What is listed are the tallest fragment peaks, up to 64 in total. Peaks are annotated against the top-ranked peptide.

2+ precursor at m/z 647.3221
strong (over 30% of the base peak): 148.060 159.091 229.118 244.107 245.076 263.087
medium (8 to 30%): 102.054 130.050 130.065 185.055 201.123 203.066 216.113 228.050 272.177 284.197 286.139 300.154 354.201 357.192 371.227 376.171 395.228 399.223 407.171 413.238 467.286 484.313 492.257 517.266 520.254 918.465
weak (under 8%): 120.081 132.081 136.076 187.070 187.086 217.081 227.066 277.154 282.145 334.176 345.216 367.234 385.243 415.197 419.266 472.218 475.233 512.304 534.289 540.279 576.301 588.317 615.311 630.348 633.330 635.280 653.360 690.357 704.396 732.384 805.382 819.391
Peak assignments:
148.060 → y1 +E
263.087 → y2 +D
376.171 → y3 +I
229.118 → b2 +VE
286.139 → b3 +G
399.223 → b4 +L
512.304 → b5 +L
732.384 → b7 +YG
918.465 → b8 +W
130.050 → y1-H2O
245.076 → y2-H2O
201.123 → a2
371.227 → a4
484.313 → a5
704.396 → a7
187.070 → internal EG
216.113 → internal GW-CO
244.107 → internal GW
277.154 → internal LY
282.145 → internal EGL-H2O
284.197 → internal GLL
300.154 → internal EGL
334.176 → internal LYG
357.192 → internal GWI
407.171 → internal YGW
413.238 → internal EGLL
415.197 → internal WID
472.218 → internal GWID
520.254 → internal LYGW
102.054 → imm E
136.076 → imm Y
159.091 → imm W
Call: VEGLLYGWIDE
ID confidence: high
Formula: C61H88N12O19 | Share of listed intensity explained: 74% | Bonds covered: 8 of 10 | Protein match: L-2-hydroxyglutarate dehydrogenase, mitochondrial (SMACR_03784, A0A8S8ZFF2) | Protein positions: 427-437 | Organism: Sordaria macrospora | Observed mass: 1292.630 Da | Order taken from the database: V1-E2, Y6-G7

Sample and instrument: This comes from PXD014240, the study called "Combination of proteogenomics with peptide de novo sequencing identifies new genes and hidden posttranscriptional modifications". Organism of origin: Sordaria macrospora. Proteogenomics study refining the genome annotation of the model fungus Sordaria macrospora by combining database searches, six-frame translation and de novo peptide sequencing. Wild-type mycelium was grown in different media (BMM, CM, SWG) and for different times (2 to 7 days) to cover developmental and physiological states, including detection of A-to-I RNA editing events. Conditions of this sample: strain: R19027 (wild type); genotype: wild type; genome: PRJNA391581; material: mycelium; time: 7 days; medium: BMM liquid medium; method: trypsin digestion, pH 8. Protease used: trypsin.